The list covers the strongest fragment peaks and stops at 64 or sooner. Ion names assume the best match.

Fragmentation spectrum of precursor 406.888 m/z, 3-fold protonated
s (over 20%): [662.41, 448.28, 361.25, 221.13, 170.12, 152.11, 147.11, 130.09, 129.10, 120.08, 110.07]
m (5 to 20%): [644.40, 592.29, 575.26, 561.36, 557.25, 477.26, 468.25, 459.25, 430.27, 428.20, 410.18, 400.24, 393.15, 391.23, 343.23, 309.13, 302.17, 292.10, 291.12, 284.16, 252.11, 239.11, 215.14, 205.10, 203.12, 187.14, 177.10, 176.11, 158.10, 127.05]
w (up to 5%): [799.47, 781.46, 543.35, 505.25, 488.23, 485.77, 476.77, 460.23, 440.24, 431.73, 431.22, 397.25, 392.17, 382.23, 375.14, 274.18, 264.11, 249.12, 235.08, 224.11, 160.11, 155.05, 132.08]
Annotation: 147.11 y1 +K; 361.25 y2 +K(hib); 448.28 y3 +S; 561.36 y4 +L; 662.41 y5 +T; 799.47 y6 +H; 400.24 y6^2; 485.77 y8^2 +GN; 249.12 b2 +TF; 557.25 b5 +GNH; 129.10 y1-H2O; 130.09 y1-NH3; 343.23 y2-H2O; 430.27 y3-H2O; 543.35 y4-H2O; 644.40 y5-H2O; 781.46 y6-H2O; 391.23 y6-H2O^2; 476.77 y8-H2O^2; 477.26 y8-NH3^2; 221.13 a2; 177.10 FG-CO internal; 187.14 TL-CO internal; 205.10 FG internal; 215.14 TL internal; 224.11 NH-CO internal; 239.11 HT internal; 252.11 NH internal; 274.18 SK(hib)-CO internal; 284.16 SK(hib)-H2O internal; 302.17 SK(hib) internal; 309.13 GNH internal; 410.18 GNHT internal; 110.07 H immonium; 120.08 F immonium
ID: TFGNHTLSK(hib)K
Match confidence: 90%
PTMs: hydroxyisobutyrylation on K9
Elemental formula: C54H87N15O17
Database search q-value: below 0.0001
Species: Mus musculus
Observed mass: 1217.642 Da

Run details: Sample origin: Mus musculus. The proteins were cleaved with trypsin. Instrument: Q Exactive Plus, HCD.